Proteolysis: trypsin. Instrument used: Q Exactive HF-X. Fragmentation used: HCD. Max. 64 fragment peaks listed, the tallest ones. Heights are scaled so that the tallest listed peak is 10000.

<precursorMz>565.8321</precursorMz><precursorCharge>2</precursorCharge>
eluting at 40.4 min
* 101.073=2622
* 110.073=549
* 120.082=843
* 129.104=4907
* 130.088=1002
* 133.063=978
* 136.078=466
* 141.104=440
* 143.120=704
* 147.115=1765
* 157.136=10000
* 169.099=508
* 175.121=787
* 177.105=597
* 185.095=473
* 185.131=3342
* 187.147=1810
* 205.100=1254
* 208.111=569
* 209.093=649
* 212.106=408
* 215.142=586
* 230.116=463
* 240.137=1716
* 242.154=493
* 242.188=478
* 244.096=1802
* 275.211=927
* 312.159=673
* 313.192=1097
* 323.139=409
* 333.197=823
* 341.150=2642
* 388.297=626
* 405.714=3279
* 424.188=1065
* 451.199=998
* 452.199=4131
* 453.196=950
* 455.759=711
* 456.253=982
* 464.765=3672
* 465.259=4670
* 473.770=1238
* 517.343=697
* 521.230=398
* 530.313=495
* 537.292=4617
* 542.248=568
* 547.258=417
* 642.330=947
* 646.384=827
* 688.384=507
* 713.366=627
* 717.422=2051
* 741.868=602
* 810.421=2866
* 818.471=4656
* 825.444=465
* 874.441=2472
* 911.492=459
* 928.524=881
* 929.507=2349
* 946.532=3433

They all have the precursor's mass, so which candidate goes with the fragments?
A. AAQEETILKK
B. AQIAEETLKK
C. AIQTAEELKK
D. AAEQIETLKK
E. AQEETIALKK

C, namely AIQTAEELKK. Matches among the b and y ions: 4 for A, 6 for B, 12 for C, 4 for D and 4 for E.

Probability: 99%
Fragment assignments: imm. Q 101.073 | y(1)-H2O+ 129.104 | y(1)-NH3+ 130.088 | y(1)+ 147.115 | a(2)+ 157.136 | b(2)+ 185.131 | internal QT-H2O 212.106 | internal QT 230.116 | internal IQ 242.154 | internal LK 242.188 | y(2)+ 275.211 | b(3)+ 313.192 | y(3)+ 388.297 | y(8)-H2O++ 464.765 | y(8)-NH3++ 465.259 | y(8)++ 473.770 | y(4)+ 517.343 | y(9)++ 530.313 | y(5)+ 646.384 | y(6)+ 717.422 | y(7)+ 818.471 | y(8)-H2O+ 928.524 | y(8)-NH3+ 929.507 | y(8)+ 946.532